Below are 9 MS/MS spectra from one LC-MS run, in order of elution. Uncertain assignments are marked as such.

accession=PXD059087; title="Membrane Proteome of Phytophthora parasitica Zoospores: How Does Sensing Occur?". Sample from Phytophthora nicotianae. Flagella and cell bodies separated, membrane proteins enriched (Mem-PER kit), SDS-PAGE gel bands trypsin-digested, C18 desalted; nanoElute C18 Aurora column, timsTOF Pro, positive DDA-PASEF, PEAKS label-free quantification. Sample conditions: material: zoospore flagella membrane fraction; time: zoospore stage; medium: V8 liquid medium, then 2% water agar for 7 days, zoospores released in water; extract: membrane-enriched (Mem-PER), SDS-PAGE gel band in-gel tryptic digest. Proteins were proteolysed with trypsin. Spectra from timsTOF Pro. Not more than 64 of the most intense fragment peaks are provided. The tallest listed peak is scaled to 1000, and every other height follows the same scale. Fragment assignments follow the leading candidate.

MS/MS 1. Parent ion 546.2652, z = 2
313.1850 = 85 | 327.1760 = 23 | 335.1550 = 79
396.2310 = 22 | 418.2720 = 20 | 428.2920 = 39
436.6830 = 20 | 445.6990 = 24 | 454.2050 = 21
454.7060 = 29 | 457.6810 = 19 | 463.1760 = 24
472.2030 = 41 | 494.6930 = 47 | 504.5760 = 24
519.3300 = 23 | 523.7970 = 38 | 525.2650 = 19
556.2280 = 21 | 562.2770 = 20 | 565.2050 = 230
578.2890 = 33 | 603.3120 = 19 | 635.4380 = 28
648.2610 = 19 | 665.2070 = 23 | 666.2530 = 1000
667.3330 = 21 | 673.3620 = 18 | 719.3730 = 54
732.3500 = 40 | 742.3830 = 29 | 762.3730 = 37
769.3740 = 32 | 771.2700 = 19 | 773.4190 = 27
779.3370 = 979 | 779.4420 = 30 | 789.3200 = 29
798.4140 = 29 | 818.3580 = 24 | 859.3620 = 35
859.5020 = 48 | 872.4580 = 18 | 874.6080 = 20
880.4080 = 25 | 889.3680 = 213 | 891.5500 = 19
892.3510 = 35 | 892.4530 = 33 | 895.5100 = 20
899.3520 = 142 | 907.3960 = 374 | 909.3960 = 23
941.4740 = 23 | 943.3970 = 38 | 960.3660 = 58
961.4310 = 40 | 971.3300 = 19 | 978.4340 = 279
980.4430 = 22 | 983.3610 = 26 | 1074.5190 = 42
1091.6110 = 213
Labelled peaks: y5+ 666.2530 | y6+ 779.3370 | y7+ 907.3960 | y8+ 978.4340 | y4+ 565.2050 | b3+ 313.1850 | y7++ 454.2050
Best candidate: LAQITN[+0.9840]DC[+57.0215]R
Assignment confidence: probable, 95%

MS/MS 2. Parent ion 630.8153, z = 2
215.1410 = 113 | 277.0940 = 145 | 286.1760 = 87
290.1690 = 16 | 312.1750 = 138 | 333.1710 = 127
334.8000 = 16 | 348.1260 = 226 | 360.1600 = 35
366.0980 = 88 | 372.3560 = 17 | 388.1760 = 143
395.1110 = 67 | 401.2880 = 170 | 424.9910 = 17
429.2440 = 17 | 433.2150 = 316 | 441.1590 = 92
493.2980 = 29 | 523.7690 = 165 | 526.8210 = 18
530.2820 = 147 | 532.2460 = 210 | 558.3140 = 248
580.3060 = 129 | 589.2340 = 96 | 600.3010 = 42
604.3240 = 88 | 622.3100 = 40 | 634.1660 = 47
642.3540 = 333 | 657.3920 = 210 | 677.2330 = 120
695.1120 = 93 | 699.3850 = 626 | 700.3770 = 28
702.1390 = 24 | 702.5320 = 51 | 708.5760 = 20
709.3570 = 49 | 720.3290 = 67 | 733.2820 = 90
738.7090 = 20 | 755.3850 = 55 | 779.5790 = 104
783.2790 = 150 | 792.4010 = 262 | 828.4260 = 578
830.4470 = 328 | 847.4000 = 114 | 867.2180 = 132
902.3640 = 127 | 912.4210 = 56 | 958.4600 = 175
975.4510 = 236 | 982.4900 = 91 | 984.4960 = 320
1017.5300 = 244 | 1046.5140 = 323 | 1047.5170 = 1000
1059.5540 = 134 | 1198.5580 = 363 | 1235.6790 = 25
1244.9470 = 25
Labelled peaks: y7+ 699.3850 | y8+ 828.4260 | y6+ 642.3540 | y10+ 1046.5140 | b4+ 433.2150 | int. AM[+15.9949]E 348.1260 | b2+ 215.1410 | b3+ 286.1760 | b7+ 720.3290 | precursor-NH3++ 622.3100
Best candidate: TIAM[+15.9949]EGTD[-18.0106]GLVR
Assignment confidence: likely, 75%
Also possible: TIAM[+15.9949]EGT[-18.0106]DGLVR - unlikely, 10%

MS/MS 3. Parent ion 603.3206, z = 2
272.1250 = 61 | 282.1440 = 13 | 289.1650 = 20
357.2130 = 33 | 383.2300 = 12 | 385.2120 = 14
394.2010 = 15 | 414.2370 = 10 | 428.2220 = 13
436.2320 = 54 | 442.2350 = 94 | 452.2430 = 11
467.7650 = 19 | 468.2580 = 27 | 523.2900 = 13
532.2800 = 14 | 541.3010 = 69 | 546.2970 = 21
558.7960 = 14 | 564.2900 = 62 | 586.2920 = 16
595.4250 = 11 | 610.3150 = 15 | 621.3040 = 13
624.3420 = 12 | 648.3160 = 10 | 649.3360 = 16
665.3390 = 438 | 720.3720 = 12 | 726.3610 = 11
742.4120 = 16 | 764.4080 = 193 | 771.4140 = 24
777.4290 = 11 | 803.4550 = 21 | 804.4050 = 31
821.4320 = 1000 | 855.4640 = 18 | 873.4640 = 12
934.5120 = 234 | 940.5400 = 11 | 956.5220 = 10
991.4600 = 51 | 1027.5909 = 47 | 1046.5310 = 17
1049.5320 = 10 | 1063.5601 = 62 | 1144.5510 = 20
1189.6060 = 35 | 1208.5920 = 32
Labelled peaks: y7+ 821.4320 | y5+ 665.3390 | y8+ 934.5120 | y6+ 764.4080 | b5+ 442.2350 | b6+ 541.3010 | y4+ 564.2900 | y9+ 1063.5601 | b3+ 272.1250 | y3+ 436.2320 | a4+ 357.2130 | y7-NH3+ 804.4050 | y2+ 289.1650 | y8++ 467.7650 | y9-NH3+ 1046.5310 | b4+ 385.2120 | y10-H2O++ 558.7960 | y9++ 532.2800 | b6-H2O+ 523.2900 | b7-H2O+ 624.3420 | y5-NH3+ 648.3160 | a5+ 414.2370
Best candidate: AAEIGVTQFNR
Assignment confidence: confident, 99%

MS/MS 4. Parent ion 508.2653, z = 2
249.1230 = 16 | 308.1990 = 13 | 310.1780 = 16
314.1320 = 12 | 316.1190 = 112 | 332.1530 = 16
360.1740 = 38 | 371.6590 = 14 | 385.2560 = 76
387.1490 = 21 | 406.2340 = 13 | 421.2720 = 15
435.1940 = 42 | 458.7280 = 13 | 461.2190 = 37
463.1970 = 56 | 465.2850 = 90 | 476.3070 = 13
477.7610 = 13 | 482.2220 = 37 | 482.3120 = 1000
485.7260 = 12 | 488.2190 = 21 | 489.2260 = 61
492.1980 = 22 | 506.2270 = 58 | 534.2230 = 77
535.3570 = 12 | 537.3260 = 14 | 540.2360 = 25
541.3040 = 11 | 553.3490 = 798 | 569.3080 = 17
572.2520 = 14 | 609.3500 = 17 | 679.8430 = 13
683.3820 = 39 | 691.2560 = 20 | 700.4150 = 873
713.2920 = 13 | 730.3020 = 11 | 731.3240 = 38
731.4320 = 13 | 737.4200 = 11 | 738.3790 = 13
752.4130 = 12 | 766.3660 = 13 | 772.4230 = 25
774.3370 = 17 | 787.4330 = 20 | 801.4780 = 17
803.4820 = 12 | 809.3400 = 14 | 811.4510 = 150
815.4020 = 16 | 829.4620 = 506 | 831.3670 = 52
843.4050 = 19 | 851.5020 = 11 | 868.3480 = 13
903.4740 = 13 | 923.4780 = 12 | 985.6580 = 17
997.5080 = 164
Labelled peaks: y4+ 482.3120 | y6+ 700.4150 | y5+ 553.3490 | y7+ 829.4620 | y7-H2O+ 811.4510 | b3+ 316.1190 | y4-NH3+ 465.2850 | b5+ 534.2230 | y3+ 385.2560 | a5+ 506.2270 | y7-H2O++ 406.2340 | int. PPL 308.1990
Best candidate: GEEFAPPLR
Assignment confidence: confident, 99%

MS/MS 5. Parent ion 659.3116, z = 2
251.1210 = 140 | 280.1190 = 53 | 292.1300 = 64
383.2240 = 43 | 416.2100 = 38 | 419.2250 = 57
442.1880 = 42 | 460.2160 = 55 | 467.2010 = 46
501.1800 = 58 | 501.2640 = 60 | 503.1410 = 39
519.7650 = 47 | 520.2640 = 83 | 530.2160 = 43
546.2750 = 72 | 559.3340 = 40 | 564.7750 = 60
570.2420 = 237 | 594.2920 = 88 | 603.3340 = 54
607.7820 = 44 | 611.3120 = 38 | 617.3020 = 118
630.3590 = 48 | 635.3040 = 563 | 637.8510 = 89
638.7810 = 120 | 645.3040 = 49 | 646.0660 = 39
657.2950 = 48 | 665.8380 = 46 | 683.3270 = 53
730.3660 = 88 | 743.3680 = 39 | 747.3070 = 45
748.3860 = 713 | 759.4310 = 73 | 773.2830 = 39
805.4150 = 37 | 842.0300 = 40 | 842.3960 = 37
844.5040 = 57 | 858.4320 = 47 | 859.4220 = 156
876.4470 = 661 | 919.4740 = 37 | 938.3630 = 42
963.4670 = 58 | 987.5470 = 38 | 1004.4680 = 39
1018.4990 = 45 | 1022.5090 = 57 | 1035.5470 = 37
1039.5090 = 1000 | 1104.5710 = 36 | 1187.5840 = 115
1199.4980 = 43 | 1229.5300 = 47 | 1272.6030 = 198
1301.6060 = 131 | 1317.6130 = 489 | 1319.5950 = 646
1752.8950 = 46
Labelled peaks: y9+ 1039.5090 | y7+ 748.3860 | y8+ 876.4470 | y6+ 635.3040 | b4+ 570.2420 | y8-NH3+ 859.4220 | a2+ 251.1210 | y6-H2O+ 617.3020 | y7-H2O+ 730.3660 | y9++ 520.2640 | int. YQ 292.1300 | y4+ 419.2250 | b5+ 683.3270 | y8-H2O+ 858.4320 | b3+ 442.1880
Best candidate: MFYQLSQ[+0.9840]NASK
Assignment confidence: probable, 95%

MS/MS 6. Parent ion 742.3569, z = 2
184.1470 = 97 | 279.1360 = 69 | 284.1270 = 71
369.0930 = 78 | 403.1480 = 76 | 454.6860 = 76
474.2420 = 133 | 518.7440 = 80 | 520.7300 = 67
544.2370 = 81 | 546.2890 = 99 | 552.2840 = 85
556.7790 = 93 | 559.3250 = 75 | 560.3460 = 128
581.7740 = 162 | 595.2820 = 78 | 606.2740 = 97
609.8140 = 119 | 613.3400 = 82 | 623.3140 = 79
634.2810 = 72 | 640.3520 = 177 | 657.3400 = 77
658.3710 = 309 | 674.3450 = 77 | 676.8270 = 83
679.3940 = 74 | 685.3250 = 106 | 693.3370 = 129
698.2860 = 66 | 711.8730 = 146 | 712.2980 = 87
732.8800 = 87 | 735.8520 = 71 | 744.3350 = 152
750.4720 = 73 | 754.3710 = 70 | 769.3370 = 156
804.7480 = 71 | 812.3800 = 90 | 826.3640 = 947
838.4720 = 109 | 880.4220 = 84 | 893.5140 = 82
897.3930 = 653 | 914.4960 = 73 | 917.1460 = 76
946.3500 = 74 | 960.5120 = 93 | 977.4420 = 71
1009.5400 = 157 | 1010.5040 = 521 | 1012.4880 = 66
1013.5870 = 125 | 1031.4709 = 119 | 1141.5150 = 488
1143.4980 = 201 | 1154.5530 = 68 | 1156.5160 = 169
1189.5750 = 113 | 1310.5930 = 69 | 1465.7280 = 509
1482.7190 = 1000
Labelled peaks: y7+ 826.3640 | y8+ 897.3930 | y10+ 1141.5150 | b7+ 658.3710 | b7-H2O+ 640.3520 | y6+ 769.3370 | b5+ 474.2420 | y5+ 606.2740
Best candidate: GTAIMLAGYDQDTK
Assignment confidence: likely, 65%

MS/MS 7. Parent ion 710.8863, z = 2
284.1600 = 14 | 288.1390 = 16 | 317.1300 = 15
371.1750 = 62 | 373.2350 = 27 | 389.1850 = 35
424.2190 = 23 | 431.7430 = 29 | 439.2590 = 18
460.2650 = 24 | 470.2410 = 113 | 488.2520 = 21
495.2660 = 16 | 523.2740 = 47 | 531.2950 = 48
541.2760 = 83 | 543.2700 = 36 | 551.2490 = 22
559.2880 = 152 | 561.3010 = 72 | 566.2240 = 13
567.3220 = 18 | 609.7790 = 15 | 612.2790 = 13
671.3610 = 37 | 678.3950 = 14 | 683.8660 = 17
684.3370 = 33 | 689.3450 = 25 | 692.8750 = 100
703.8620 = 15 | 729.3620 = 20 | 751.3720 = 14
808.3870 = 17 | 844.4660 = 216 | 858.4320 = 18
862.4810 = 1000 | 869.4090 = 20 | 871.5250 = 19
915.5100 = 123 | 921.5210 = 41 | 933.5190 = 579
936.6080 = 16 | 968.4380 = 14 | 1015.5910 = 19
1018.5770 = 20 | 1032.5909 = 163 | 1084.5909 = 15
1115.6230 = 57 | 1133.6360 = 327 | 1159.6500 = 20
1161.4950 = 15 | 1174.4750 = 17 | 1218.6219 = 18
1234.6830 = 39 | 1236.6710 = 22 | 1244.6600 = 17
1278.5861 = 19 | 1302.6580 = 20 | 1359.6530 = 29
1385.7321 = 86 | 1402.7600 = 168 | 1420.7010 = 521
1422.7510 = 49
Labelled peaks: y7+ 862.4810 | y8+ 933.5190 | y10+ 1133.6360 | y7-H2O+ 844.4660 | y9+ 1032.5909 | b5+ 559.2880 | y8-H2O+ 915.5100 | b4-H2O+ 470.2410 | b5-H2O+ 541.2760 | b3-H2O+ 371.1750 | y10-H2O+ 1115.6230 | a5+ 531.2950 | y11+ 1234.6830 | b3+ 389.1850 | y7++ 431.7430 | b4+ 488.2520 | y10++ 567.3220 | b8+ 858.4320 | b2+ 288.1390 | int. VAP[+15.9949] 284.1600
Best candidate: WTTVAP[+15.9949]SVLFQR
Assignment confidence: possible, 40%

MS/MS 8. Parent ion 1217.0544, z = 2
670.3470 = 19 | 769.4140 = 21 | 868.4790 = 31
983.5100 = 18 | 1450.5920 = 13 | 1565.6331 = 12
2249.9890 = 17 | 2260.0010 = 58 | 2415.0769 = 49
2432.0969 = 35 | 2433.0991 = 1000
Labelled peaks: precursor+ 2433.0991 | b9+ 868.4790 | b8+ 769.4140 | b7+ 670.3470 | b10+ 983.5100 | y13+ 1450.5920 | y14+ 1565.6331
Best candidate: AIAADIDVVDGPNDEGEMFERP[+15.9949]G
Assignment confidence: unlikely, 30%
Also possible: AIAADIDVVDGPNDEGEM[+15.9949]FERPG - unlikely, 30%

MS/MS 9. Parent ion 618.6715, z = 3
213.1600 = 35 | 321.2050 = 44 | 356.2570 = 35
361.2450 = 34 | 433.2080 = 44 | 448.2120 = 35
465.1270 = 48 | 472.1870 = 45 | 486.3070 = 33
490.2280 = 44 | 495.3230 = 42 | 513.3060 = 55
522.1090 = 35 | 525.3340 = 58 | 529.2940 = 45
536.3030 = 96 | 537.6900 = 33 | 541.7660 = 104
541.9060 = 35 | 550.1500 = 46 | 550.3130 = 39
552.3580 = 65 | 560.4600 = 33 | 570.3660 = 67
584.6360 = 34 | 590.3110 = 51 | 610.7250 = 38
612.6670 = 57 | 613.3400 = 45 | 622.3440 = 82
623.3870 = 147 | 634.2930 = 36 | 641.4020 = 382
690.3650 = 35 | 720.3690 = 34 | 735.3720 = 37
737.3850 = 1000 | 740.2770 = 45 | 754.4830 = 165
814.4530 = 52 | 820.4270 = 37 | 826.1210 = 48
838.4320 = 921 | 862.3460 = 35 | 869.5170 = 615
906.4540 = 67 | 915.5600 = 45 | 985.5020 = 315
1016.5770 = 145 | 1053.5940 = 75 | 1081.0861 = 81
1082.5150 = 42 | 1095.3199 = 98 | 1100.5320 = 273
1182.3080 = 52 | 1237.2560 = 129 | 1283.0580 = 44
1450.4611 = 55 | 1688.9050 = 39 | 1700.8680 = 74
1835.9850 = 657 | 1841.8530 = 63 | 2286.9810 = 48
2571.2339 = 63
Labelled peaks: y6+ 737.3850 | y7+ 838.4320 | b8+ 869.5170 | b6+ 641.4020 | y8+ 985.5020 | y9+ 1100.5320 | b7+ 754.4830 | b6-H2O+ 623.3870 | b9+ 1016.5770 | y9-H2O++ 541.7660 | b5+ 570.3660 | b5-H2O+ 552.3580 | precursor-H2O+++ 612.6670 | b6++ 321.2050 | int. NN[+0.9840]FI 490.2280 | y9-H2O+ 1082.5150 | b10-H2O++ 550.3130 | y7-H2O+ 820.4270 | y12-H2O++ 690.3650 | y3+ 361.2450 | y6-NH3+ 720.3690
Best candidate: KLNTLAIDFTNN[+0.9840]FITK
Assignment confidence: possible, 50%
Also possible: KLNTLAIDFTN[+0.9840]NFITK - possible, 40%